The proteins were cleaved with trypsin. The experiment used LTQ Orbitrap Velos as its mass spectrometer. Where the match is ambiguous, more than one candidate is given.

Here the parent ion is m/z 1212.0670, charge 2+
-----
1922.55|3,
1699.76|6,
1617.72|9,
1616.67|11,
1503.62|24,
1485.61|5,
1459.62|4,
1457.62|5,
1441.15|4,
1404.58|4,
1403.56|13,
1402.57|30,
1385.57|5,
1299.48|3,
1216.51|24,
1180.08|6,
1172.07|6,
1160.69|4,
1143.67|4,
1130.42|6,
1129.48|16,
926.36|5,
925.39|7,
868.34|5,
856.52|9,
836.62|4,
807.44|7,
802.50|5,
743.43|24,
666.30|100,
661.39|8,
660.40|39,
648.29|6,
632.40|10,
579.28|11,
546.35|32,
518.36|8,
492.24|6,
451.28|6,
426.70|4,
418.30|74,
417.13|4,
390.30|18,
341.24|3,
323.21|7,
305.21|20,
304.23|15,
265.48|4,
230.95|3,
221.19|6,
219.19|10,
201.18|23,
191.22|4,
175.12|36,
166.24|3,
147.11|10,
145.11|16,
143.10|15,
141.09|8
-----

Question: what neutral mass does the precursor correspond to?
(m/z − 1.00728) × 2 = 2422.119 Da.

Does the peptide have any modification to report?
Yes, the peptide has an iTRAQ 8-plex tag on the N-terminus and oxidation on M4.

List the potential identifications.
[iTRAQ8plex]-LQNM[Oxidation]ITGESGFGSDSSSTER (prob. 99%)

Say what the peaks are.
175.12 = y1, 305.21 = cleaved tag, 390.30 = a1, 418.30 = b1, 492.24 = y4, 518.36 = a2, 546.35 = b2, 579.28 = y5, 632.40 = a3, 648.29 = y6-H2O, 660.40 = b3, 666.30 = y6, 743.43 = b4-CH4SO, 807.44 = b4, 856.52 = b5-CH4SO, 925.39 = y9, 1129.48 = y11, 1216.51 = y12, 1402.57 = y14, 1485.61 = y15-H2O, 1503.62 = y15